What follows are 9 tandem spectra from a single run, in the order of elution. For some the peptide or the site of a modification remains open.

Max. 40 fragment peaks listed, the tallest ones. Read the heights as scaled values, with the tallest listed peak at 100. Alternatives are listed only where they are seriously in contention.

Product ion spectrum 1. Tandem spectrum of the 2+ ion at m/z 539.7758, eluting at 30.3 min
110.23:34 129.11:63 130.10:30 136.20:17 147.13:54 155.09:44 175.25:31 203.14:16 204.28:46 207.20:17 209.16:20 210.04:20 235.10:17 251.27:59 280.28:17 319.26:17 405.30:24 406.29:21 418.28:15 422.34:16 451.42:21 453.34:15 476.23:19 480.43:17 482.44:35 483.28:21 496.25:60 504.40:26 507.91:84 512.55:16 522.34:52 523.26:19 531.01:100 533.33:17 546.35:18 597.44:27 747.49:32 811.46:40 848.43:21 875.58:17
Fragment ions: y1 +K = 147.13 | y7 = 811.46 | y1-18 = 129.11 | b2-17 = 251.27 | y4 or b4 = 482.44 | y5 or b5 = 597.44 | p-18^2 = 531.01
First choice: [Delta:H(2)C(2)]-LKDVDTSM[Oxidation]K (possible, 60%)

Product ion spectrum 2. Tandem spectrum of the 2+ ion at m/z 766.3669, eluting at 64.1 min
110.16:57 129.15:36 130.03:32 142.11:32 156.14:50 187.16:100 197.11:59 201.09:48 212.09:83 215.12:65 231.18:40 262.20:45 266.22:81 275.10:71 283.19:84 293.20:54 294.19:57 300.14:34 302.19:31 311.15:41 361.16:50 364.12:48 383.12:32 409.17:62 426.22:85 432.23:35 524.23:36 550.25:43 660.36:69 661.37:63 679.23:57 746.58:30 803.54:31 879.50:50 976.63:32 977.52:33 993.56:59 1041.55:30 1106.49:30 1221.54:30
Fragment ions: y1 +H = 156.14 | y2 +H = 293.20 | y3 +A = 364.12 | y4 +W = 550.25 | y5 +E = 679.23 | y7 +SI = 879.50 | y8 +N = 993.56 | y9 +L = 1106.49 | y10 +D = 1221.54 | b2 +[Delta:H(2)C(2)]-QG = 212.09 | b3 +V = 311.15 | b4 +D = 426.22 | y2-18 = 275.10 | b3-17 = 294.19 | b4-17 = 409.17 | a3 = 283.19 | immonium H = 110.16
First choice: [Delta:H(2)C(2)]-QGVDLNSIEWAHH (probable, 85%)
Matched intensity: 48%; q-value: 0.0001; Stretches of unproven order: Q1-G2, S7-I8

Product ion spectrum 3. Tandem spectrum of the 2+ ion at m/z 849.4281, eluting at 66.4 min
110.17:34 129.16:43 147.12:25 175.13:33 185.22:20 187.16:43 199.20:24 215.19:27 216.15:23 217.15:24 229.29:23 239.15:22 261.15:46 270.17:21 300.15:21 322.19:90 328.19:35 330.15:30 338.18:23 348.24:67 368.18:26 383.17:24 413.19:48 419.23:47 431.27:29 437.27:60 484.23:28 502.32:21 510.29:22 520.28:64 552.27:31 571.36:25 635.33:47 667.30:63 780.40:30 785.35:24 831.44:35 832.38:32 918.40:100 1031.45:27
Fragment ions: y1 +R = 175.13 | y2 +F = 322.19 | y3 +D = 437.27 | y4 +N[Deamidated] = 552.27 | y8 = 918.40 | y9 +L = 1031.45 | b2 +AL = 185.22 | b3 +D = 300.15 | b6 +THE = 667.30 | b7 +L = 780.40 | y3-18 = 419.23 | b4-18 = 383.17 | b5-18 = 520.28 | a5 = 510.29 | immonium H = 110.17
First choice: ALDTHELPGIVN[Deamidated]DFR (possible, 50%); or ALDTHEIPGIVN[Deamidated]DFR (possible, 50%)

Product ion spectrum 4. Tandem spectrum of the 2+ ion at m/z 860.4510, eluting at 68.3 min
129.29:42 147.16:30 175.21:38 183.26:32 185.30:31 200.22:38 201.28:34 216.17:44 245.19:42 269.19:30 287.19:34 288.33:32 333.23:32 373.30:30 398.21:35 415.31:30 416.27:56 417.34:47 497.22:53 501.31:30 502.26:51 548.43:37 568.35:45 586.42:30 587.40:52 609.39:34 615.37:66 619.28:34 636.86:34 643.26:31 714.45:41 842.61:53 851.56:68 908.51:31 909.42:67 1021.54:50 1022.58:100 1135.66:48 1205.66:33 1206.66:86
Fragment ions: y1 +R = 175.21 | y3 +AS = 333.23 | y5 +YI = 609.39 | y8 +NAN[Deamidated] = 909.42 | y9 +L = 1022.58 | y10 +I = 1135.66 | y11 +A = 1206.66 | b2 +QA = 200.22 | b3 +S = 287.19 | b4 +Q = 415.31 | b3-18 = 269.19 | b4-17 = 398.21 | b6-17 or y10^2 = 568.35 | p-18^2 = 851.56
First choice: QASQVAILNAN[Deamidated]YIASR (possible, 55%); or QASQVAILN[Deamidated]ANYIASR (unlikely, 35%); or QASQ[Deamidated]VAILNANYIASR (unlikely, 5%)

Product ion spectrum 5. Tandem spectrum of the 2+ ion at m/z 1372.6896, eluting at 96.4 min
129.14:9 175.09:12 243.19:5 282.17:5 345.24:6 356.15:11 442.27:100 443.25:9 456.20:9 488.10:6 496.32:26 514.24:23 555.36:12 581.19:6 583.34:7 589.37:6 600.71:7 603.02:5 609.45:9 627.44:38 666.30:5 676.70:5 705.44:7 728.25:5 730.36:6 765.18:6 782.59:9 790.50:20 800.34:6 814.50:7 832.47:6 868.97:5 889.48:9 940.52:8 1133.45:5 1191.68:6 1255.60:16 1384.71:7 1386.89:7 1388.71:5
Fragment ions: y1 +R = 175.09 | y3 +GL = 345.24 | y4 +P = 442.27 | y5 +I = 555.36 | y7 +NI = 782.59 | y9 +GT = 940.52 | y12 +PM[Oxidation]A = 1255.60 | y13 +E = 1384.71 | b2 +[Delta:H(2)C(2)]-SE = 243.19 | b3 +I = 356.15 | b4 +S = 443.25 | b5 +A = 514.24 | b6 +L = 627.44 | b7 +Y = 790.50 | b8 +V = 889.48 | b10 +ED = 1133.45 | b5-18 = 496.32 | b6-18 = 609.45
First choice: [Delta:H(2)C(2)]-SEISALYVEDNIEPM[Oxidation]AGTNIIPGLR (probable, 90%)
Matched intensity: 71%; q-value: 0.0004; Stretches of unproven order: S1-E2, E9-D10, N11-I12, P14-A16, G17-T18, N19-I20, G23-L24

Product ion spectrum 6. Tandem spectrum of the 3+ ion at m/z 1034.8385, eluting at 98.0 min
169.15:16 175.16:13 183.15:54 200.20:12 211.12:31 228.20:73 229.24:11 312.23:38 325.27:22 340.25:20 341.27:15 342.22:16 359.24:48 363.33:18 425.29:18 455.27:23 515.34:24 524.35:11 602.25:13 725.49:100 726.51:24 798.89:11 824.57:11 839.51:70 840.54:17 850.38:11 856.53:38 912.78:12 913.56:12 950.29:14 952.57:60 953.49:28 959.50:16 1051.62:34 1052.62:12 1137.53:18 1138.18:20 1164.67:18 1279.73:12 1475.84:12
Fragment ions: y1 +R = 175.16 | y3 +PS = 359.24 | y5 +GV = 515.34 | y7 +PL = 725.49 | y7^2 = 363.33 | y8 +N = 839.51 | y9 +L = 952.57 | y10 +V = 1051.62 | y11 +I = 1164.67 | y12 +D = 1279.73 | y14 +PV = 1475.84 | y18^2 = 950.29 | y21^2 +PYD = 1137.53 | b2 +IN = 228.20 | b3 +P = 325.27 | b16^2 = 912.78 | y3-17 = 342.22 | b2-17 = 211.12 | a2 = 200.20 | y7 iso1 = 726.51 | y8 iso1 = 840.54 | y9 iso1 = 953.49 | y10 iso1 = 1052.62
First choice: INPIEDM[Oxidation]PYDENGTPVDIVLNPLGVPSR + a sodium ion in place of a proton (+21.982 Da) (site open) (probable, 90%)

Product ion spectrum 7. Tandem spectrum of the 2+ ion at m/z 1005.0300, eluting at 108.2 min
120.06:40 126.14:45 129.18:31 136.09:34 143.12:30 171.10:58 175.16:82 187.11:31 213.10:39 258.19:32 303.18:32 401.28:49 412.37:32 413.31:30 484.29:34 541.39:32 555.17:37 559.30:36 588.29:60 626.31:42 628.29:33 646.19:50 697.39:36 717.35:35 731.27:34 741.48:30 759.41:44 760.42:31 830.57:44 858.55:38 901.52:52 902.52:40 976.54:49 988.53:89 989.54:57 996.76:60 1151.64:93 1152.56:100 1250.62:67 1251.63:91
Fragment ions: y1 +R = 175.16 | y2 +Q = 303.18 | y5 +TLA = 588.29 | y6 +E = 717.35 | y7 +L = 830.57 | y8 +A = 901.52 | y9 +S = 988.53 | y10 +Y = 1151.64 | y11 +V = 1250.62 | y11^2 = 626.31 | b1 +[Acetyl]-K = 171.10 | b2 +S = 258.19 | b5 +TAE = 559.30 | b6 +S = 646.19 | b7 +I = 759.41 | b8 +V = 858.55 | b6-18 = 628.29 | b7-18 = 741.48 | a1 = 143.12 | immonium Y = 136.09 | y9 iso1 = 989.54
First choice: [Acetyl]-KSTAESIVYSALETLAQR (probable, 90%)
Matched intensity: 55%; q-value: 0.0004; Stretches of unproven order: T3-E5, T14-A16

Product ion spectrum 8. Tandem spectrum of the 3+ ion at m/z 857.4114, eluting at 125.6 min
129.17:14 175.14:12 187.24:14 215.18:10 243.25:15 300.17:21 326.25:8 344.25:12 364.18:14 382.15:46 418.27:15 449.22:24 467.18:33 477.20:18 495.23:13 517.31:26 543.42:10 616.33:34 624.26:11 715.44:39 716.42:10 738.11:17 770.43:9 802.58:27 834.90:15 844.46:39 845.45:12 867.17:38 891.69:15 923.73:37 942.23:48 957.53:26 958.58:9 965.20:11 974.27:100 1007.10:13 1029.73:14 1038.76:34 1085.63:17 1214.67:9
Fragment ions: y1 +R = 175.14 | y3 +NE = 418.27 | y4 +V = 517.31 | y5 +V = 616.33 | y6 +V = 715.44 | y7 +E = 844.46 | y8 +L = 957.53 | y9 +K = 1085.63 | y9^2 = 543.42 | y10 +E = 1214.67 | y12^2 +M[Oxidation]L = 738.11 | y13^2 +E = 802.58 | y14^2 +E = 867.17 | y15^2 +L = 923.73 | y16^2 +T = 974.27 | y17^2 +E = 1038.76 | b3 +EC[Trioxidation]T = 382.15 | b4 +L = 495.23 | b5 +E = 624.26 | y16-18^2 = 965.20 | y17-18^2 = 1029.73 | b3-18 = 364.18 | b4-18 = 477.20 | a4 = 467.18 | y6 iso1 = 716.42 | y7 iso1 = 845.45 | y8 iso1 = 958.58
First choice: EC[Trioxidation]TLETLEEM[Oxidation]LEKLEVVVNER (likely, 80%)

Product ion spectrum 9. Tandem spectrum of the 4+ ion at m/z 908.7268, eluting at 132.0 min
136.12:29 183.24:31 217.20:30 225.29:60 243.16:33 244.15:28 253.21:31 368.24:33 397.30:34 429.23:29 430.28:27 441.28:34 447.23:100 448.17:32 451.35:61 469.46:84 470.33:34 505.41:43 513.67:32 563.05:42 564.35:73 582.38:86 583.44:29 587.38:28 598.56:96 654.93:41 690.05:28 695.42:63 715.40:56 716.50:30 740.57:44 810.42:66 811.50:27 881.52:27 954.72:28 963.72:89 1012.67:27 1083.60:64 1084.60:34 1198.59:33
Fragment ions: y5 = 587.38 | y6 +Q = 715.40 | y10 = 1083.60 | y11 +D = 1198.59 | y14^2 +PLA = 740.57 | y18^2 = 963.72 | b2 +[Delta:H(2)C(2)]-II = 253.21 | b3 +D = 368.24 | b5 +TL = 582.38 | b6 +I = 695.42 | b8 +DA = 881.52 | y18-18^2 = 954.72 | b5-18 = 564.35 | a2 = 225.29 | b7 or y7-18 = 810.42 | b5 iso1 = 583.44 | y6 iso1 = 716.50 | y10 iso1 = 1084.60
First choice: [Delta:H(2)C(2)]-IIDTLIDAGADALELGVPFSDPLADGPTIQNANLR (possible, 40%)

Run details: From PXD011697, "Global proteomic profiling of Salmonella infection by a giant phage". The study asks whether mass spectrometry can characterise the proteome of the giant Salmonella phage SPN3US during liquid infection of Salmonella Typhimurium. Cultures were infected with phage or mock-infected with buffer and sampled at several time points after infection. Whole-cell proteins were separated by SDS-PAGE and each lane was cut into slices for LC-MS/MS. The sample: organism: Salmonella enterica serovar Typhimurium; material: cells; medium: M9CA medium with glucose. Peptides were generated by digestion with trypsin. Mass spectrometer used: Orbitrap Fusion Lumos. Fragments were measured at unit resolution, so match them within 0.5 m/z.